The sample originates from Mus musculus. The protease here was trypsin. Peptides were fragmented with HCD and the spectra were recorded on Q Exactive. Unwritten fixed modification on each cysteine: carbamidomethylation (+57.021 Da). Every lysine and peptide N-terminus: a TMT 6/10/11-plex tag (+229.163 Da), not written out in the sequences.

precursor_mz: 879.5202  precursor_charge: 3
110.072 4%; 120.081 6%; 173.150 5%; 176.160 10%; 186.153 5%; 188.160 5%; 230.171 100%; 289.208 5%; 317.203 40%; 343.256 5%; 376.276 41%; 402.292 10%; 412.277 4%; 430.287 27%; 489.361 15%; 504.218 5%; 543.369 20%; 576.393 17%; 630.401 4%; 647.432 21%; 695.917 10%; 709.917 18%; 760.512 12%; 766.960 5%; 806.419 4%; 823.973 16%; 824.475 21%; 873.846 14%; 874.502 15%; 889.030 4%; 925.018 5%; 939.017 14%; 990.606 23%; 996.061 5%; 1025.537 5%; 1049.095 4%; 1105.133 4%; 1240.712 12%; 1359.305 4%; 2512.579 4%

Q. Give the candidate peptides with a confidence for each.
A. SIISETSNKIDTEIASLK
Estimated confidence: confident, 99%

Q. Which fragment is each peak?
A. y1 at 376.28, y2 at 489.36, y3 at 576.39, y4 at 647.43, y5 at 760.51, y7 at 990.61, y12^2 at 889.03, b1 at 317.20, b2 at 430.29, b3 at 543.37, b4 at 630.40, b9^2 at 709.92, b11^2 at 823.97, b12^2 at 874.50, b13^2 at 939.02, b2-H2O at 412.28, a1 at 289.21, a2 at 402.29, prec-NH3^3 at 873.85, cleaved tag at 230.17, b11^2+i at 824.48

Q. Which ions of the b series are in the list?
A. b1, b2, b3, b4, b9, b11, b12 and b13.